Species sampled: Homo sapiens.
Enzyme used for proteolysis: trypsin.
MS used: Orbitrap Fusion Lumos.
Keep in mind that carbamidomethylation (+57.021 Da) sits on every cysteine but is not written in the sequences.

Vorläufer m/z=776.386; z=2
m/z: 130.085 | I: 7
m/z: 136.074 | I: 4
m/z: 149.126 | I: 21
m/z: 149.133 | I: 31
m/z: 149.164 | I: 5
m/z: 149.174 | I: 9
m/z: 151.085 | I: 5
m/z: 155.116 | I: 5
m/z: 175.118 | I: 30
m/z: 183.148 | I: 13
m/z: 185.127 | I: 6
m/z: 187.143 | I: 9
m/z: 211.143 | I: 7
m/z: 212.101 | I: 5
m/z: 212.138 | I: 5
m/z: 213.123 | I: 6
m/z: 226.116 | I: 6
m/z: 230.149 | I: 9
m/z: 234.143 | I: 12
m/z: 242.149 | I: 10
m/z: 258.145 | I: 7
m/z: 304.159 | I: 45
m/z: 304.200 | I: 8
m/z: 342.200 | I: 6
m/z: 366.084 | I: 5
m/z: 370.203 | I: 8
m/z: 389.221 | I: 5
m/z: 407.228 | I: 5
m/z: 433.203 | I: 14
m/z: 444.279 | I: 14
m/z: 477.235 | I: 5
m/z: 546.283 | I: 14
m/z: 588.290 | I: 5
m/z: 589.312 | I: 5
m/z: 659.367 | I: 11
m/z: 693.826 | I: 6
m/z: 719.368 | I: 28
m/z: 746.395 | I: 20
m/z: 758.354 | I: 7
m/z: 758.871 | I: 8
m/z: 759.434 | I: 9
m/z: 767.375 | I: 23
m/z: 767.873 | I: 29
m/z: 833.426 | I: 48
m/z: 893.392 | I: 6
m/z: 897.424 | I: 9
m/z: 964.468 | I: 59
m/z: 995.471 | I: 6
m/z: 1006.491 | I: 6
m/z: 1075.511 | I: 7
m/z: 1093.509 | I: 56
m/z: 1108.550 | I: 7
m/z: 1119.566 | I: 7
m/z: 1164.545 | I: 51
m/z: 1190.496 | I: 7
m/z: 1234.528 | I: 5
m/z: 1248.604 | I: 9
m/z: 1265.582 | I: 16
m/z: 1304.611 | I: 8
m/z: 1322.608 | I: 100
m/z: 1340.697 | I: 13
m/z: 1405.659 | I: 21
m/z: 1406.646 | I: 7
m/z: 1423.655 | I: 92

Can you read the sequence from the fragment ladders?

The neutral mass is 1550.757 Da for the 2+ precursor at m/z 776.386.

y series, C-terminal end first, starting from the mass of water plus a proton (19.018):
y1 175.118: +156.100 = R
y2 304.159: +129.041 = E
y3 433.203: +129.044 = E
y4 546.283: +113.080 = L/I
y5 659.367: +113.084 = L/I
y6 746.395: +87.028 = S
y7 833.426: +87.031 = S
y8 964.468: +131.042 = M
y9 1093.509: +129.041 = E
y10 1164.545: +71.036 = A
y11 1265.582: +101.037 = T
y12 1322.608: +57.026 = G
y13 1423.655: +101.047 = T
From the last y ion to the whole peptide (MH+): 128.11 = K

Series: b; read from: N-terminus; start: a proton (1.007):
b2 230.149: +229.142 = possibly K + T
b(n) 588.290: +358.141 = unidentified residues
b(n) 893.392: +305.102 = unidentified residues
b(n) 1006.491: +113.099 = L/I
b(n) 1119.566: +113.075 = L/I
b(n) 1248.604: +129.038 = E
Remaining mass between the last b ion and MH+ - H2O: 285.15 = possibly E + R, or V + W

Assigned peptide KTGTAEMSSILEER, theoretical mass 1550.761 Da. The masses do not tell L from I, so that choice is not read from the ladders.

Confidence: 0.99
Fragment matches: y_12 = 1322.608 | y_13 = 1423.655 | y_8 = 964.468 | y_9 = 1093.509 | y_10 = 1164.545 | y_7 = 833.426 | y_2 = 304.159 | y_1 = 175.118 | p-NH3++ = 767.873 | p-H2O++ = 767.375 | y_13-H2O = 1405.659 | y_6 = 746.395 | y_11 = 1265.582 | y_4 = 546.283 | y_3 = 433.203 | y_5 = 659.367 | b_12 = 1248.604 | b_2 = 230.149 | b_4-H2O = 370.203 | y_12-H2O = 1304.611 | b_11 = 1119.566 | y_13-NH3 = 1406.646 | y_9-H2O = 1075.511 | b_2-NH3 = 213.123 | b_9 = 893.392 | b_10 = 1006.491 | b_6 = 588.290 | b_2-H2O = 212.138